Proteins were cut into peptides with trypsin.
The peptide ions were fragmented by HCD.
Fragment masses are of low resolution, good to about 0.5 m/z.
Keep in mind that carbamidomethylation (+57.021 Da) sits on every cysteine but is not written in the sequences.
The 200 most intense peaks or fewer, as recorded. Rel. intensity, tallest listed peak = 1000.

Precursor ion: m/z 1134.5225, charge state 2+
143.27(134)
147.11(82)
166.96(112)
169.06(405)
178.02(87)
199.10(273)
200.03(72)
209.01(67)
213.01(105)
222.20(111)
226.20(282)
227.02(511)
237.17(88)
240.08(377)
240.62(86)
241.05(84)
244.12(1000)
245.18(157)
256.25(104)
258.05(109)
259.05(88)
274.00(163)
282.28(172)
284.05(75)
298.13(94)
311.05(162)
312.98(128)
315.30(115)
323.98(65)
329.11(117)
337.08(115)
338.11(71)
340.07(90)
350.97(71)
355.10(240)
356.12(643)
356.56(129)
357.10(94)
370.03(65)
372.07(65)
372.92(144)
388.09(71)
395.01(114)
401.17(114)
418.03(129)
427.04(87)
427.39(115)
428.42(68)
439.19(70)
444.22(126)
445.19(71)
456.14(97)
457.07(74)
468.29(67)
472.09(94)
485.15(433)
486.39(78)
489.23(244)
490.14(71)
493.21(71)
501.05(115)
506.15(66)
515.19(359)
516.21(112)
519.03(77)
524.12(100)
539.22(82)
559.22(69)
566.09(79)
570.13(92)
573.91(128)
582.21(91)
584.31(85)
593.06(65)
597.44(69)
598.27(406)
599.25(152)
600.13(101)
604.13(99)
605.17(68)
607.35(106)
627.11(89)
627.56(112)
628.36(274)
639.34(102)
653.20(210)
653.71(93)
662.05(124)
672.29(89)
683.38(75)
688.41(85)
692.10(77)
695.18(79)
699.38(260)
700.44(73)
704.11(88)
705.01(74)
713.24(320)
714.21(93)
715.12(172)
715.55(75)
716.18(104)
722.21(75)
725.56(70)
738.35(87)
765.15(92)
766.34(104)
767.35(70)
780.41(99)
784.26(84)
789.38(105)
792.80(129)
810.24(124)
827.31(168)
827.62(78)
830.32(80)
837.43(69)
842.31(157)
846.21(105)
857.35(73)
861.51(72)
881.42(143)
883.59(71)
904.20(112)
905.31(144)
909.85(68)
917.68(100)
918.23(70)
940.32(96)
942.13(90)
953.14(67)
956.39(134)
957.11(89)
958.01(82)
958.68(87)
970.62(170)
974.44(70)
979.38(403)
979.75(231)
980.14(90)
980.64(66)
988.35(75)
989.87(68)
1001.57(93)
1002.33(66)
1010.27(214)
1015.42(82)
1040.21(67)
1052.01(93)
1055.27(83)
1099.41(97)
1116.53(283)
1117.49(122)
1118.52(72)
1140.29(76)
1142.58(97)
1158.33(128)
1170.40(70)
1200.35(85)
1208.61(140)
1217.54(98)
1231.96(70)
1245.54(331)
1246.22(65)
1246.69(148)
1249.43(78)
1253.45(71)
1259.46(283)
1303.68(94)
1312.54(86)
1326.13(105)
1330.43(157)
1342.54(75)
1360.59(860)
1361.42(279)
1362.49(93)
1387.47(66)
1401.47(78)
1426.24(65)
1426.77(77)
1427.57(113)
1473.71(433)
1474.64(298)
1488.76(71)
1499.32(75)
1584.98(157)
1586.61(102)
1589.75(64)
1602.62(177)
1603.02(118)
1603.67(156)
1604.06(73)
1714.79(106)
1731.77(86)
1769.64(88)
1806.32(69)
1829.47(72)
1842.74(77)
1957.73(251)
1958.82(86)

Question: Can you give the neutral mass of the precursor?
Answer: (m/z − 1.00728) × 2 = 2267.030 Da.

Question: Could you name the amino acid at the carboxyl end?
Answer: It is lysine (K).

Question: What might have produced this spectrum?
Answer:
  AAPAPEEELDECEQALAAEPK (secure, 99%)

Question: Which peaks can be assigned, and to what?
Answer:
mz,ion
147.11,y1
244.12,y2
444.22,y4
515.19,y5
628.36,y6
699.38,y7
827.31,y8
956.39,y9
1116.53,y10
1245.54,y11
1360.59,y12
1473.71,y13
1602.62,y14
1731.77,y15
1957.73,y17
979.38,y17^2+
240.08,b3
311.05,b4
1312.54,b12
356.12,y3-NH3
1342.54,y12-H2O
1842.74,y16-H2O
516.21,y5 iso1
700.44,y7 iso1
1117.49,y10 iso1
1361.42,y12 iso1
1474.64,y13 iso1
1958.82,y17 iso1

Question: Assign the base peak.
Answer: That's y2 at m/z 244.12, in other words the last 2 residues (PK), charge 1+.

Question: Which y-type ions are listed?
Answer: y1, y2, y4, y5, y6, y7, y8, y9, y10, y11, y12, y13, y14, y15 and y17.

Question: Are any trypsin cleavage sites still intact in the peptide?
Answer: None present.